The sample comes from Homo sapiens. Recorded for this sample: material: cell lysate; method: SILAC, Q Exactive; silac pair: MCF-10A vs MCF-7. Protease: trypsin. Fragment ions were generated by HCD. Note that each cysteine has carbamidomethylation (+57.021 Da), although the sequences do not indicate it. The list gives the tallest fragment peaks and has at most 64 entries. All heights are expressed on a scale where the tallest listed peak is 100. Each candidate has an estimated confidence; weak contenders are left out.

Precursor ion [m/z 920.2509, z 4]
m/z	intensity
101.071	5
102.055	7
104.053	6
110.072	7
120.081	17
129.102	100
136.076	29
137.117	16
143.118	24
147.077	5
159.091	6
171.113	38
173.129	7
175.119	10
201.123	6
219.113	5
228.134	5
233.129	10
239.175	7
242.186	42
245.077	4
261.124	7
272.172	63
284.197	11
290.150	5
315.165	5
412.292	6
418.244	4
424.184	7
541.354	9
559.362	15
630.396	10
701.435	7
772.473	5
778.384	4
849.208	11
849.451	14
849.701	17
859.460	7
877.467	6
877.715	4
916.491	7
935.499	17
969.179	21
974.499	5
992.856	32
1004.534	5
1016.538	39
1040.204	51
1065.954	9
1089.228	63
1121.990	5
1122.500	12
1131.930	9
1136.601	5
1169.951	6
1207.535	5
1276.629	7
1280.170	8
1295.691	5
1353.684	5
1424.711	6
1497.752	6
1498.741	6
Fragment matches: 175.119 y1+ +R | 272.172 y2+ +P | 916.491 y25+++ | 935.499 y26+++ +G | 969.179 y27+++ +T | 992.856 y28+++ +A | 1016.538 y29+++ +A | 1040.204 y30+++ +A | 1089.228 y31+++ +F | 1131.930 y32+++ +K | 877.467 y33++++ +L | 171.113 b2+ +AV | 284.197 b3+ +L | 412.292 b4+ +K | 559.362 b5+ +F | 630.396 b6+ +A | 701.435 b7+ +A | 772.473 b8+ +A | 1295.691 b26++ | 541.354 b5-H2O+ | 143.118 a2+ | 219.113 int. FA | 242.186 int. LK | 290.150 int. FAA | 315.165 int. AAAT | 418.244 int. KFAA | 101.071 immonium Q | 102.055 immonium E | 120.081 immonium F | 877.715 y33++++ M+1
Best match: AVLKFAAATGATPIAGRFTPGTFTNQIQAAFREPR isolated at M+1 [90%]
Molecular formula: C167H262N48O46 | Bond coverage: 12 of 34 | From protein: Small ribosomal subunit protein uS2 (RPSA, P08865) | Residues: 86-120 | Precursor neutral mass: 3676.974 Da (M+1 peak) | Order taken from the database: A1-V2, A11-Q26, I27-E33